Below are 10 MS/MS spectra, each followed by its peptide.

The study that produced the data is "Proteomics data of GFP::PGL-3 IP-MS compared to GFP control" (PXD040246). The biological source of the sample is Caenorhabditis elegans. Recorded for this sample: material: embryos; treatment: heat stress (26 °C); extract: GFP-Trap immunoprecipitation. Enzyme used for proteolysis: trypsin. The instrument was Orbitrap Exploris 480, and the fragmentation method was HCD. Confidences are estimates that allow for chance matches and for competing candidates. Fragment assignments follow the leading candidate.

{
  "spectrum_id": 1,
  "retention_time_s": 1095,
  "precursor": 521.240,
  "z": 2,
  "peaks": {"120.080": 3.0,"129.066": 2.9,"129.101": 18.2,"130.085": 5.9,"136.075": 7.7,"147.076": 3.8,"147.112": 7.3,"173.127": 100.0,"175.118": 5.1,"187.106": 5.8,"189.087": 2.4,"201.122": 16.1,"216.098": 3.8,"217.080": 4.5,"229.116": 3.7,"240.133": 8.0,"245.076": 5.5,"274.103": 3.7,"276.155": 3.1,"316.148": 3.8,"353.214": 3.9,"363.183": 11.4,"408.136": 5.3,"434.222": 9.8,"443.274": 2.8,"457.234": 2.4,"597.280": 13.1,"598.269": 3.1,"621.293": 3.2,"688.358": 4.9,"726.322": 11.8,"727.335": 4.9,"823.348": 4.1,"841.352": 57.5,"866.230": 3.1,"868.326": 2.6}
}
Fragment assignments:
ion	m/z
y_1	147.112
y_2	276.155
y_3	363.183
y_4	434.222
y_5	597.280
y_6	726.322
y_7	841.352
b_2	201.122
b_3	316.148
y_1-H2O	129.101
y_1-NH3	130.085
y_7-H2O	823.348
a_2	173.127
int. SE-CO	189.087
int. SE	217.080
int. LD	229.116
int. DE	245.076
int. DEY	408.136
Y immonium	136.075
ID: SLDEYASEK
Match confidence: 99%
Competing matches: -
Intensity explained: 81% | Backbone bonds with an ion: 7 of 8 | From protein: ATP-dependent DNA helicase (CELE_Y69H2.7, K8F7X9)

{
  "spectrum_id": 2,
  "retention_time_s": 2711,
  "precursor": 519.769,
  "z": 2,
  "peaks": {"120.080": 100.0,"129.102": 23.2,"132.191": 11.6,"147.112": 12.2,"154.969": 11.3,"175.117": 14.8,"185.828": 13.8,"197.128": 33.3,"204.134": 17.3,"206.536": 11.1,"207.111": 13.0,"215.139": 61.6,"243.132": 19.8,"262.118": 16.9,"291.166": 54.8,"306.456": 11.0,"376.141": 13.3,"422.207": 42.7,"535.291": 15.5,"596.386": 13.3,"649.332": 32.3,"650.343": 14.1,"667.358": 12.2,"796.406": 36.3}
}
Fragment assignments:
ion	m/z
y_1	147.112
y_2	204.134
y_3	291.166
y_4	422.207
y_5	535.291
y_6	649.332
y_7	796.406
b_2	243.132
y_1-H2O	129.102
a_2	215.139
int. FN	262.118
F immonium	120.080
ID: ELFNLMSGK
Match confidence: 99%
Competing matches: -
Intensity explained: 71% | Backbone bonds with an ion: 7 of 8 | From protein: DNA methyltransferase 1-associated protein 1 (ekl-4, A8XQE0)

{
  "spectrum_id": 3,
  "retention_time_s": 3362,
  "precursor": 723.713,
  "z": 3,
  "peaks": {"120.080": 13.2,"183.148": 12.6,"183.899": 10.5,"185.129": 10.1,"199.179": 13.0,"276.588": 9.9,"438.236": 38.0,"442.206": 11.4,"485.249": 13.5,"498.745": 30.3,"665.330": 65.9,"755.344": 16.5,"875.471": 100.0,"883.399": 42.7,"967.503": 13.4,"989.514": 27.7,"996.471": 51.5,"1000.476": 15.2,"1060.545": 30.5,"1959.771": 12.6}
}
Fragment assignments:
ion	m/z
y_5	665.330
y_7	875.471
y_7++	438.236
y_8	989.514
y_9	1060.545
b_7	755.344
b_8	883.399
b_8++	442.206
b_9	996.471
b_9++	498.745
int. LA	185.129
F immonium	120.080
ID: VDHQGFAQLLANPIFQTNR
Match confidence: 90%
Competing matches: -
Intensity explained: 81% | Backbone bonds with an ion: 7 of 18 | From protein: Nuclear pore protein (npp-13, Q9BKT9)

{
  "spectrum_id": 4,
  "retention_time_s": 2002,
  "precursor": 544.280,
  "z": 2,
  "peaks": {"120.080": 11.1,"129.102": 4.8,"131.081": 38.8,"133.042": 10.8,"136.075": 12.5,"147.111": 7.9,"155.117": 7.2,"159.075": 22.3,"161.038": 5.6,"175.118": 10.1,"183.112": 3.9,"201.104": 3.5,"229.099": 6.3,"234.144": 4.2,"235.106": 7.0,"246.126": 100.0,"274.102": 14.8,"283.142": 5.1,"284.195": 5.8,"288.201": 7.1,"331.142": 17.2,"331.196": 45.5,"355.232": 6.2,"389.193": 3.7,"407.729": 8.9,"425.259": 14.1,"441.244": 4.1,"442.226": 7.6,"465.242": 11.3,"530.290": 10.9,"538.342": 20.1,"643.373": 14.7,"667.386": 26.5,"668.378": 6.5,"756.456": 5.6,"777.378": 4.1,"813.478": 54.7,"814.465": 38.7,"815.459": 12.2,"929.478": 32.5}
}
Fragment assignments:
ion	m/z
y_1	175.118
y_2	288.201
y_3	425.259
y_4	538.342
y_5	667.386
y_6++	407.729
y_7	929.478
y_7++	465.242
b_2	159.075
b_3	274.102
a_2	131.081
F immonium	120.080
ID: SADFELHIR
Match confidence: 99%
Competing matches: -
Intensity explained: 34% | Backbone bonds with an ion: 7 of 8 | From protein: Fatty acid synthase (fasn-1, P91871)

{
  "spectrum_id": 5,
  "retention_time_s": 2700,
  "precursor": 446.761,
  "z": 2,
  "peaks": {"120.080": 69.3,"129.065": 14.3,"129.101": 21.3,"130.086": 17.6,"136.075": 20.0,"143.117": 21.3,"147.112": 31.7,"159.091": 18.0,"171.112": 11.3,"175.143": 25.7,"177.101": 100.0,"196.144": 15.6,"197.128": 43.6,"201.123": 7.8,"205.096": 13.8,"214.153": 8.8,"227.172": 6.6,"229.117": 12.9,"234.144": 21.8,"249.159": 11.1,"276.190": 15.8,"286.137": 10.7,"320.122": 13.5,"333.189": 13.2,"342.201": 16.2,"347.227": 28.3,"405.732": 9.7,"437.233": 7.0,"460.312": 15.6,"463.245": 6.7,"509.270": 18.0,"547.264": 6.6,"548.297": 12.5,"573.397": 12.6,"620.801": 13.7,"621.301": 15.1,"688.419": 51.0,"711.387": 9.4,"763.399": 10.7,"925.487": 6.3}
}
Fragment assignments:
ion	m/z
y_1	147.112
y_2	234.144
y_3	347.227
y_4	460.312
y_5	573.397
y_6	688.419
b_2	205.096
b_3	320.122
y_1-H2O	129.101
y_1-NH3	130.086
a_2	177.101
int. LS	201.123
int. LI	227.172
int. DL	229.117
int. DLI	342.201
F immonium	120.080
ID: GFDLILSK
Match confidence: 99%
Competing matches: -
Intensity explained: 56% | Backbone bonds with an ion: 6 of 7 | From protein: Mediator of RNA polymerase II transcription subunit 20 (mdt-20, Q9N5A1)

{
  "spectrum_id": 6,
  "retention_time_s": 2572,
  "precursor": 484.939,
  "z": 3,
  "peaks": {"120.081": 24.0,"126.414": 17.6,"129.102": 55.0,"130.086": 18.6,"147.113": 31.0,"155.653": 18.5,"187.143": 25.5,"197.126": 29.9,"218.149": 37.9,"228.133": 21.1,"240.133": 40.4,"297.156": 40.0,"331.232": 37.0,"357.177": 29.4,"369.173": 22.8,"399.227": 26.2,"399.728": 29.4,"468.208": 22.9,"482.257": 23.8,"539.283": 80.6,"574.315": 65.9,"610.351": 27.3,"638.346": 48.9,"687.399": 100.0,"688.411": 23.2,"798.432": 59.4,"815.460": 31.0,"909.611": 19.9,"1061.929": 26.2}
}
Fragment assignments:
ion	m/z
y_1	147.113
y_2	218.149
y_3	331.232
y_5	574.315
y_6	687.399
y_7	815.460
b_2	240.133
b_3	369.173
b_4	482.257
b_5	539.283
b_6	638.346
y_1-H2O	129.102
y_1-NH3	130.086
y_7-NH3	798.432
y_7-H2O++	399.227
a_6	610.351
int. VQ	228.133
int. LNE	357.177
ID: [Gln->pyro-Glu]-QKELGVQLNELAK
Match confidence: 99%
Competing matches: -
Intensity explained: 73% | Backbone bonds with an ion: 10 of 12 | From protein: FACT complex subunit spt-16 (spt-16, Q9N5R9)

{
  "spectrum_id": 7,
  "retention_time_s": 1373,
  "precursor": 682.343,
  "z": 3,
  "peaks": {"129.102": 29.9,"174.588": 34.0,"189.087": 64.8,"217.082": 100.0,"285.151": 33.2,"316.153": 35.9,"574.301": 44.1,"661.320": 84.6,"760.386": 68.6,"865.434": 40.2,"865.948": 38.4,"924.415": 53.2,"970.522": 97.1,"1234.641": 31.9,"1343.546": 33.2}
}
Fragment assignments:
ion	m/z
y_5	574.301
y_6	661.320
y_7	760.386
y_9	970.522
y_16++	865.434
b_2	217.082
b_3	316.153
a_2	189.087
ID: SEVNADETKTPIVSNSTPR
Match confidence: 90%
Competing matches: -
Intensity explained: 68% | Backbone bonds with an ion: 6 of 18 | From protein: Protein hsr-9 (hsr-9, Q7JKP6)

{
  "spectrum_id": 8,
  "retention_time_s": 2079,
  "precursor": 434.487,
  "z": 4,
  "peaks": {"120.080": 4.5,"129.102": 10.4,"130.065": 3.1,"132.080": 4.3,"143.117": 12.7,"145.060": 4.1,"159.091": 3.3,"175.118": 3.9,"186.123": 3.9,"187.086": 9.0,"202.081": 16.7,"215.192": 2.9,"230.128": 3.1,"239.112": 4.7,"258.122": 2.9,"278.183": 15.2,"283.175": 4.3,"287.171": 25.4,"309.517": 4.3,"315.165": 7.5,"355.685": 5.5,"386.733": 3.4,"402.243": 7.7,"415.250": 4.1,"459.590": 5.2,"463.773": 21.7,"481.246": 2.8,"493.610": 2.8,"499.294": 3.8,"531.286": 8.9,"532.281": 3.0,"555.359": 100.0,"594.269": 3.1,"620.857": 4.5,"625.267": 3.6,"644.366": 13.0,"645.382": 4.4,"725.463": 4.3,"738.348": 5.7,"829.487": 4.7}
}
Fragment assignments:
ion	m/z
y_1	175.118
y_4	402.243
y_5	531.286
y_6	644.366
y_7++	386.733
y_8	829.487
y_8++	415.250
y_9++	463.773
y_9+++	309.517
y_10++	499.294
y_13+++	459.590
b_2	258.122
b_5	625.267
b_6	738.348
a_2	230.128
int. PGK	283.175
W immonium	159.091
ID: AWTHELAPGKLEGGLR
Match confidence: 99%
Competing matches: -
Intensity explained: 29% | Backbone bonds with an ion: 11 of 15 | From protein: NADP-dependent oxidoreductase domain-containing protein (C07D8.6, P91020)

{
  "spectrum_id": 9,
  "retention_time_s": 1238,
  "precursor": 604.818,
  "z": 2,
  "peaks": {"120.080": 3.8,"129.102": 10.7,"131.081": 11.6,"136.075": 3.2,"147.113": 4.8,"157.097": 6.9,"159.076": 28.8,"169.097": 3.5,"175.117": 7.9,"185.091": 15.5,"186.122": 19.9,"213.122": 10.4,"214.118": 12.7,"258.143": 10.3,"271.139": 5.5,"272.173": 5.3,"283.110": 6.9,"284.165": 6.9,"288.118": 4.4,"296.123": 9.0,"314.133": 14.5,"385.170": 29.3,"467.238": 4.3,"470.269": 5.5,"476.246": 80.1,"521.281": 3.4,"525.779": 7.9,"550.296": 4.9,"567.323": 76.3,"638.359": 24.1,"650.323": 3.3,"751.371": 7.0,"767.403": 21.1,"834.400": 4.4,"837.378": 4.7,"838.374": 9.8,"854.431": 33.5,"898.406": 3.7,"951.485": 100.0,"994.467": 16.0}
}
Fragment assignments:
ion	m/z
y_1	175.117
y_2	272.173
y_4	470.269
y_5	567.323
y_6	638.359
y_7	767.403
y_8	854.431
y_9	951.485
y_9++	476.246
y_10++	525.779
b_2	159.076
b_3	258.143
y_5-NH3	550.296
y_9-H2O++	467.238
a_2	131.081
int. PS-CO	157.097
int. AP	169.097
int. PS	185.091
int. SEA	288.118
int. PSE-H2O	296.123
int. PSE	314.133
int. PSEA	385.170
ID: SAVPSEAPPTPR
Match confidence: 99%
Competing matches: -
Intensity explained: 79% | Backbone bonds with an ion: 9 of 11 | From protein: Aggrecan core protein (CELE_T23E7.2, H2KZS2)

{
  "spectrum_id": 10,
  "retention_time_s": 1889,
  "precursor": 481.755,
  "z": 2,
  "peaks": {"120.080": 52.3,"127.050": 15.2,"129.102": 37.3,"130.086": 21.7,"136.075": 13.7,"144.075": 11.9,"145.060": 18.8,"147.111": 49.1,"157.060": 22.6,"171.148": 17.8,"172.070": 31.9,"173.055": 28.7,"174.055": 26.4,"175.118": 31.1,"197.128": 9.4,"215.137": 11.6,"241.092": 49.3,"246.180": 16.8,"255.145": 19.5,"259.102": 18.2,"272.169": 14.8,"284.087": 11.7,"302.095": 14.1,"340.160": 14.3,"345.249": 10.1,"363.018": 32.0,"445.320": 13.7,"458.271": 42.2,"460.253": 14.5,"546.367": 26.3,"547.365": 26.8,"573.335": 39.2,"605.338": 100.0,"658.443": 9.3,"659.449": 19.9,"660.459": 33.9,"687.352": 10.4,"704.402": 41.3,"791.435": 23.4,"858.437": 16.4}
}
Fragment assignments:
ion	m/z
y_1	175.118
y_2	272.169
y_4	458.271
y_5	605.338
y_6	704.402
y_7	791.435
b_2	172.070
b_3	259.102
y_2-NH3	255.145
b_3-H2O	241.092
b_4-H2O	340.160
a_2	144.075
int. GS-H2O	127.050
int. GS	145.060
int. VP	197.128
F immonium	120.080
ID: NGSVFSVPR
Match confidence: 99%
Competing matches: -
Intensity explained: 49% | Backbone bonds with an ion: 6 of 8 | From protein: tRNA endonuclease vms-1 (vms-1, P34511)